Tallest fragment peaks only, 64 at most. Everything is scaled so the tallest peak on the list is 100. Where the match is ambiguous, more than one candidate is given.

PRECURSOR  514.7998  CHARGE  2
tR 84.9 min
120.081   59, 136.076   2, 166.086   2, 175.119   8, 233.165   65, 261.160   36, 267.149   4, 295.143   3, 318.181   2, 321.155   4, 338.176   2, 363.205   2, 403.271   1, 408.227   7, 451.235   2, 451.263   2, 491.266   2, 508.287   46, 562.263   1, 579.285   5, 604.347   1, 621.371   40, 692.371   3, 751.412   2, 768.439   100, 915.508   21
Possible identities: {"LFFLGLYR": 0.99}
Modifications: none
Chemical formula: C53H77N11O10
Error: -0.4 ppm
Bonds covered: 6 of 7
Specificity: one end was not made by the enzyme
Order not shown by the fragments: L6-Y7
Annotation: y1 175.119, y3 451.263, y4 508.287, y5 621.371, y6 768.439, y7 915.508, b2 261.160, b3 408.227, y2-NH3 321.155, y4-NH3 491.266, y5-NH3 604.347, y6-NH3 751.412, a2 233.165, internal-FF-CO 267.149, internal-FF 295.143, internal-FLG 318.181, F immonium 120.081, Y immonium 136.076

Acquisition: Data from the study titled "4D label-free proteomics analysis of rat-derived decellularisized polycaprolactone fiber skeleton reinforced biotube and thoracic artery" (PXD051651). The sample comes from Rattus norvegicus. Sample details: material: decellularized polycaprolactone fiber reinforced biotube. Proteolytic enzyme: trypsin. The fragmentation method was HCD, and the measurements were made on Orbitrap Fusion.